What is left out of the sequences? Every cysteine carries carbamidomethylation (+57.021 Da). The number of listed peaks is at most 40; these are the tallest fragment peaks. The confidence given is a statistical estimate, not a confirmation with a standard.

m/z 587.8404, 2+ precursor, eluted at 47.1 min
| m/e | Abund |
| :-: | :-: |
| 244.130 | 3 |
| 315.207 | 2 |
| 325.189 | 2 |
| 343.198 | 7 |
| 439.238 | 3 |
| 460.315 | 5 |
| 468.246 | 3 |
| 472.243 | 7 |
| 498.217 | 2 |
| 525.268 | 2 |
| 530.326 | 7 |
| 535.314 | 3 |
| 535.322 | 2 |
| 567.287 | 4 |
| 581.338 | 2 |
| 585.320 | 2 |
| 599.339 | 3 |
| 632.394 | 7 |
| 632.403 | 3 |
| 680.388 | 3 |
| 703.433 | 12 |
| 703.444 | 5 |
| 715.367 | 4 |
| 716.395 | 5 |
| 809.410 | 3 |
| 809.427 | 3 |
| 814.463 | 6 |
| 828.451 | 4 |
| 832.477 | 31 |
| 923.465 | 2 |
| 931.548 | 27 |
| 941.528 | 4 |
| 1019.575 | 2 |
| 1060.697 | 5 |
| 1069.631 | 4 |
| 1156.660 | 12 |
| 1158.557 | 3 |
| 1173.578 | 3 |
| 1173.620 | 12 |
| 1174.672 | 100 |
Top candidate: DKVEATALLSK (99%)
PTMs: none | Elemental formula: C51H91N13O18 | Share of listed intensity explained: 72% | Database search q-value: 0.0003 | Order taken from the database: T6-A7, S10-K11
Assigned peaks: 244.130 -> b2, 315.207 -> a3, 325.189 -> b3-H2O, 343.198 -> b3, 460.315 -> y4, 472.243 -> b4, 525.268 -> b5-H2O, 530.326 -> y10++, 632.394 -> y6, 703.433 -> y7, 715.367 -> b7, 814.463 -> y8-H2O, 828.451 -> b8, 832.477 -> y8, 931.548 -> y9, 941.528 -> b9, 1174.672 -> prec

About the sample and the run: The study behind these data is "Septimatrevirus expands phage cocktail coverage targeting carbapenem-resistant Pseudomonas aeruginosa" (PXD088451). Protease: trypsin. Spectra from timsTOF HT.